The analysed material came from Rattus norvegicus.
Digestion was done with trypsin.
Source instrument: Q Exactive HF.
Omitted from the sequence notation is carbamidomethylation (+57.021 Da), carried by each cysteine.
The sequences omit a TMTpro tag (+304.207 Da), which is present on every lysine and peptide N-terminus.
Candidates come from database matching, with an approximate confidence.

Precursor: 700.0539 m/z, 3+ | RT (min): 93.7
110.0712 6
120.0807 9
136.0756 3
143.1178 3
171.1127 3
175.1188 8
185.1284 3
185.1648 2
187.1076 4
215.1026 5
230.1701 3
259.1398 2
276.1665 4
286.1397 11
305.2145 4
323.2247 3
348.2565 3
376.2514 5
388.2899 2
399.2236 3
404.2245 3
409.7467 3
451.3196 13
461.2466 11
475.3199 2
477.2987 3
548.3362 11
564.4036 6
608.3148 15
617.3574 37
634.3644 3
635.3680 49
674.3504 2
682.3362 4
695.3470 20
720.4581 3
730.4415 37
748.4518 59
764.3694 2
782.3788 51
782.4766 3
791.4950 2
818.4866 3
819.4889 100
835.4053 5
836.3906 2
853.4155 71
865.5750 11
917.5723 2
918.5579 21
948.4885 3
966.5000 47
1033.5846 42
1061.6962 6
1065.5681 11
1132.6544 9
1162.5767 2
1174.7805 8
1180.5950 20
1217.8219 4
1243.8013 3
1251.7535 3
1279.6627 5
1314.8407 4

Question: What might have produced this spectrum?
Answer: ATASLAVDVIASSFGQTR - 99%

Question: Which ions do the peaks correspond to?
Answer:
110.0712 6 none
120.0807 9 immonium F
136.0756 3 none
143.1178 3 internal-AV-CO
171.1127 3 internal-AV
175.1188 8 y1
185.1284 3 internal-LA
185.1648 2 none
187.1076 4 internal-VD-CO
215.1026 5 internal-VD
230.1701 3 none
259.1398 2 y2-NH3
276.1665 4 y2
286.1397 11 internal-AVD
305.2145 4 whole tag
323.2247 3 none
348.2565 3 a1
376.2514 5 b1
388.2899 2 none
399.2236 3 internal-LAVD
404.2245 3 y3
409.7467 3 none
451.3196 13 none
461.2466 11 y4
475.3199 2 none
477.2987 3 b2
548.3362 11 b3
564.4036 6 none
608.3148 15 y5
617.3574 37 b4-H2O
634.3644 3 none
635.3680 49 b4
674.3504 2 none
682.3362 4 none
695.3470 20 y6
720.4581 3 a5
730.4415 37 b5-H2O
748.4518 59 b5
764.3694 2 y7-H2O
782.3788 51 y7
782.4766 3 none
791.4950 2 a6
818.4866 3 none
819.4889 100 b6
835.4053 5 y8-H2O
836.3906 2 y8-NH3
853.4155 71 y8
865.5750 11 none
917.5723 2 none
918.5579 21 b7
948.4885 3 y9-H2O
966.5000 47 y9
1033.5846 42 b8
1061.6962 6 none
1065.5681 11 y10
1132.6544 9 b9
1162.5767 2 y11-H2O
1174.7805 8 none
1180.5950 20 y11
1217.8219 4 none
1243.8013 3 none
1251.7535 3 none
1279.6627 5 y12
1314.8407 4 none

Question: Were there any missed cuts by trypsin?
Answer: No site was missed.